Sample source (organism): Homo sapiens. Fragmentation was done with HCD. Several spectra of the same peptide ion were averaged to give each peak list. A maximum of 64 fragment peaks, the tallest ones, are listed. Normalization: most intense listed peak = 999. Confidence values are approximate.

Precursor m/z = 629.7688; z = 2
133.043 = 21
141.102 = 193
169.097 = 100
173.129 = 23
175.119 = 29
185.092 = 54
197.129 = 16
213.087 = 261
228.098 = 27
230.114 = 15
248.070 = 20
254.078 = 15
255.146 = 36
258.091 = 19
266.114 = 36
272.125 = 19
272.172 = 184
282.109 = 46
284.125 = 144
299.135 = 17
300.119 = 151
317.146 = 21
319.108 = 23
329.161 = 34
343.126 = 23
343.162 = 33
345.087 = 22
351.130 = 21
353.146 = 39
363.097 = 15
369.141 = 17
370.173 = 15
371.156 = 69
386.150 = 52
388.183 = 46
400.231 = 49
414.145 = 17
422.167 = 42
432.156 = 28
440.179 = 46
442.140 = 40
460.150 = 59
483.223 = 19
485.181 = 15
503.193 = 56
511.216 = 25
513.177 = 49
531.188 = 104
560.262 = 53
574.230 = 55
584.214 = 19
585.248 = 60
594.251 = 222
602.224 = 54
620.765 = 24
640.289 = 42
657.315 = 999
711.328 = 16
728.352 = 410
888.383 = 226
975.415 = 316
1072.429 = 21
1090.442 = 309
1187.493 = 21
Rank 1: APDSC[Carbamidomethyl]APC[Carbamidomethyl]QPR [99%]
Modifications: carbamidomethylation on C5 and carbamidomethylation on C8
Calculated mass: 1257.5230 Da
Explained intensity: 90%
Bonds covered: 10 of 10
Protein: Keratin, type II cuticular Hb5 (KRT85, P78386)
Position in protein: 482-492
Fragment matches: C(cam) immonium 133.043; a2+ 141.102; b2+ 169.097; y1+ 175.119; int PD-CO 185.092; int PD 213.087; int SC[Carbamidomethyl] 248.070; y2-NH3+ 255.146; int PC[Carbamidomethyl] 258.091; b3-H2O+ 266.114; y2+ 272.172; int PDS-H2O 282.109; b3+ 284.125; int PDS 300.119; int SC[Carbamidomethyl]A 319.108; y5++ 329.161; a4+ 343.162; int DSC[Carbamidomethyl]-H2O 345.087; b4-H2O+ 353.146; int DSC[Carbamidomethyl] 363.097; b4+ 371.156; int PC[Carbamidomethyl]Q 386.150; y3+ 400.231; int PDSC[Carbamidomethyl] 460.150; a5+ 503.193; b5-H2O+ 513.177; b5+ 531.188; y4+ 560.262; a6+ 574.230; b6-H2O+ 584.214; y10-H2O++ 585.248; y10++ 594.251; b6+ 602.224; p-H2O++ 620.765; y5-NH3+ 640.289; y5+ 657.315; y6-NH3+ 711.328; y6+ 728.352; y7+ 888.383; y8+ 975.415; y9-H2O+ 1072.429; y9+ 1090.442; y10+ 1187.493